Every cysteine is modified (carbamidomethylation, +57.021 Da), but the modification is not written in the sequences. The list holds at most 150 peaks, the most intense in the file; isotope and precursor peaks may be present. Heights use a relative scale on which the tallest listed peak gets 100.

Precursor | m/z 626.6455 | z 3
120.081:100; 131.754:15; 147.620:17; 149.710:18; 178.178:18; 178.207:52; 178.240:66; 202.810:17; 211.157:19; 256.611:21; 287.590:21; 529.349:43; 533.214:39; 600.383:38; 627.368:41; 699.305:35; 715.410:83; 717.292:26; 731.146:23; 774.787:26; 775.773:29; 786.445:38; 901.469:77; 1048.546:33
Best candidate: HTYMPSIFDADAIQLR
Confidence: secure
Elemental formula: C84H128N22O25S; Calculated mass: 1876.9142 Da; Mass error: +0.3 ppm; Backbone bonds with an ion: 8 of 15; Source protein: Trichohyalin-like (LOC113495835, A0A7E5VQK3); Protein positions: 306-321; Taxon: Trichoplusia ni; Observed mass: 1876.915 Da; Order not shown by the fragments: H1-M4, P5-S6, I13-R16
Matched peaks:
- imm. F, 120.08
- y4, 529.35
- b4, 533.21
- y5, 600.38
- b6-H2O, 699.31
- y6, 715.41
- b6, 717.29
- y7, 786.45
- y8, 901.47
- y9, 1048.55

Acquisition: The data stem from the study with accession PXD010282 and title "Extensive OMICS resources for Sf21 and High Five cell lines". Species listed for the study: Spodoptera frugiperda and Trichoplusia ni. Conditions of this sample: strain: High Five; material: cells; extract: tryptic peptides, high pH reversed-phase prefractionated; method: MaxQuant Andromeda peak list, HCD FTMS. Digestion: trypsin. The peak lists were processed by MaxQuant, which moves fragments of known charge to their 1+ m/z.